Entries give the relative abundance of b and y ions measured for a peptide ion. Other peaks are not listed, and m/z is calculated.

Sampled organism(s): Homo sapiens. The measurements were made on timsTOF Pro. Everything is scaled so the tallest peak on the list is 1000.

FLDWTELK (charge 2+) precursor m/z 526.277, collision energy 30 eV
(260.197) 569 (y2) / (389.239) 413 (y3) / (490.287) 531 (y4) /
(676.366) 544 (y5) / (791.393) 569 (y6) / (792.356) 1000 (b6) /
(904.477) 644 (y7)

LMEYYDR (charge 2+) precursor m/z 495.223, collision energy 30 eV
(290.146) 690 (y2) / (374.174) 634 (b3) / (453.209) 361 (y3) /
(616.273) 343 (y4) / (745.315) 1000 (y5) / (876.356) 463 (y6)

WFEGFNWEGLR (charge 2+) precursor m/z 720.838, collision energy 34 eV
(334.155) 518 (b2) / (474.267) 475 (y4) / (520.219) 503 (b4) /
(660.346) 503 (y5) / (774.389) 784 (y6) / (978.479) 489 (y8) /
(1107.522) 1000 (y9) / (1254.590) 619 (y10)

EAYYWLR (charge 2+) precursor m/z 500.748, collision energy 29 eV
(288.203) 272 (y2) / (474.282) 1000 (y3) / (637.346) 450 (y4) /
(800.409) 486 (y5) / (826.377) 95 (b6) / (871.446) 265 (y6)

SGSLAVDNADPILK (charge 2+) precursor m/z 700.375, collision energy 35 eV
(232.093) 615 (b3) / (260.197) 349 (y2) / (345.177) 560 (b4) /
(373.281) 266 (y3) / (416.214) 385 (b5) / (470.334) 1000 (y4) /
(515.282) 358 (b6) / (585.361) 303 (y5) / (630.309) 413 (b7) /
(656.398) 454 (y6) / (770.441) 321 (y7) / (885.468) 445 (y8) /
(930.416) 280 (b10) / (984.536) 583 (y9) / (1055.573) 440 (y10) /
(1140.553) 440 (b12) / (1168.657) 266 (y11)

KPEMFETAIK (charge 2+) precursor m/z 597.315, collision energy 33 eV
(355.198) 470 (b3) / (432.282) 377 (y4) / (486.238) 321 (b4) /
(561.324) 484 (y5) / (633.307) 195 (b5) / (708.393) 316 (y6) /
(762.349) 288 (b6) / (839.433) 1000 (y7) / (863.397) 270 (b7) /
(934.434) 56 (b8) / (968.476) 693 (y8) / (1047.518) 307 (b9) /
(1065.529) 307 (y9)

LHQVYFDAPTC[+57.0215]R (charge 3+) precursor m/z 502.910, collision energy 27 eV
(251.150) 625 (b2) / (379.209) 488 (b3) / (478.277) 384 (b4) /
(533.250) 1000 (y4) / (604.287) 158 (y5) / (641.341) 369 (b5) /
(719.314) 365 (y6) / (788.409) 404 (b6) / (866.383) 424 (y7) /
(903.436) 360 (b7) / (974.473) 256 (b8)

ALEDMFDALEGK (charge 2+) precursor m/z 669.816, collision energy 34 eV
(333.177) 369 (y3) / (429.198) 329 (b4) / (446.261) 631 (y4) /
(517.298) 707 (y5) / (560.238) 413 (b5) / (632.325) 894 (y6) /
(779.393) 1000 (y7) / (822.334) 280 (b7) / (893.371) 311 (b8) /
(910.434) 502 (y8) / (1025.461) 231 (y9) / (1154.503) 707 (y10) /
(1267.588) 351 (y11)

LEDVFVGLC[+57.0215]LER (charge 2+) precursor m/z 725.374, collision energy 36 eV
(358.161) 505 (b3) / (457.229) 247 (b4) / (577.276) 505 (y4) /
(604.298) 153 (b5) / (690.360) 258 (y5) / (703.366) 832 (b6) /
(747.382) 1000 (y6) / (846.450) 284 (y7) / (993.519) 516 (y8) /
(1092.587) 405 (y9) / (1207.614) 311 (y10)

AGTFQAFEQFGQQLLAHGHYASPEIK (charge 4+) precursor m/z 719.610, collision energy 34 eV
(260.197) 600 (y2) / (486.292) 457 (y4) / (505.241) 979 (b5) /
(569.786) 900 (y10 2+) / (573.324) 864 (y5) / (576.278) 764 (b6) /
(605.304) 1000 (y11 2+) / (644.361) 700 (y6) / (661.846) 914 (y12 2+) /
(718.388) 471 (y13 2+) / (807.425) 657 (y7) / (846.447) 493 (y15 2+) /
(852.389) 236 (b8) / (944.484) 436 (y8) / (948.492) 693 (y17 2+) /
(980.447) 364 (b9) / (1001.505) 243 (y9) / (1138.564) 657 (y10) /
(1209.601) 400 (y11)

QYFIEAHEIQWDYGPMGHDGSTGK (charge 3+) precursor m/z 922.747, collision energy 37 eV
(379.675) 676 (y8 2+) / (439.198) 1000 (b3) / (449.235) 545 (y5) /
(509.735) 557 (b8 2+) / (564.262) 426 (y6) / (661.278) 699 (y13 2+) /
(758.343) 574 (y8) / (986.436) 432 (y10) / (1018.463) 301 (b8) /
(1043.458) 398 (y11) / (1043.458) 125 (y19 2+) / (1107.979) 369 (y20 2+) /
(1206.521) 114 (y12) / (1238.055) 307 (y22 2+)